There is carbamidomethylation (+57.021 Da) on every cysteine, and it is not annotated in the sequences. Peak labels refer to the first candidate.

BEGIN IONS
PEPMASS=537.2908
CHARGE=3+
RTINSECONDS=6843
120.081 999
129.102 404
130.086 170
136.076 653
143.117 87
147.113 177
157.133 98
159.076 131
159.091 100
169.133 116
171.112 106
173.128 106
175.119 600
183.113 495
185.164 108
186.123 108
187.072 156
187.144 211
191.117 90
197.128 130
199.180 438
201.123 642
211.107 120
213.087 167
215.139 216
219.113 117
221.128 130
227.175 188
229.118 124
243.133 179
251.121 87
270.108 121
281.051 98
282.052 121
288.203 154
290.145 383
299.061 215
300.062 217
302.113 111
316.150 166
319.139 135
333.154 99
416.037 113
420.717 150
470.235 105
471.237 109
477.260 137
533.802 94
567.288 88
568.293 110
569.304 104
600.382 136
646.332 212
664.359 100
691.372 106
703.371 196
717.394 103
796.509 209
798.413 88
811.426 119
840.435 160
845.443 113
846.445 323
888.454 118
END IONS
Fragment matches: y1 = 175.119; y2 = 290.145; y6 = 703.371; y7 = 840.435; y7++ = 420.717; y8++ = 477.260; y9++ = 533.802; y12++ = 691.372; b2 = 229.118; b3 = 316.150; b2-H2O = 211.107; a2 = 201.123
Proposed peptide: EVSDLLLHGIKDDR
Estimated confidence: 0.99
Mods: none | Chemical formula: C69H116N20O24 | Calculated monoisotopic mass: 1608.8471 Da | Precursor mass error: +2.1 ppm | Intensity explained: 23% | Backbone bonds with an ion: 8 of 13 | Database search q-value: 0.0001

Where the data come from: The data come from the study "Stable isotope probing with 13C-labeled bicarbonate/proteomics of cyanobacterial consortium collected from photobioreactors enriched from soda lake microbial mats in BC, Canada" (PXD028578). Stable isotope probing with 13C-bicarbonate combined with metaproteomics was used to follow carbon transfer from the cyanobacterium Candidatus Phormidium alkaliphilum to heterotrophic members of an alkaliphilic soda-lake consortium. Cultures from a stirred photobioreactor received 2% 13C bicarbonate under a 16:8 h light:dark cycle. Samples were taken initially and at the end of each day and night over two days. Experimental condition: organism: cyanobacterial consortium (Candidatus Phormidium alkaliphilum with heterotrophic bacteria); material: cell pellet; treatment: 13C-bicarbonate (2% 13C); setting: stirred photobioreactor, 16:8 h light:dark. The peptides come from proteins digested with trypsin. Spectra were acquired by HCD fragmentation; the instrument was Q Exactive.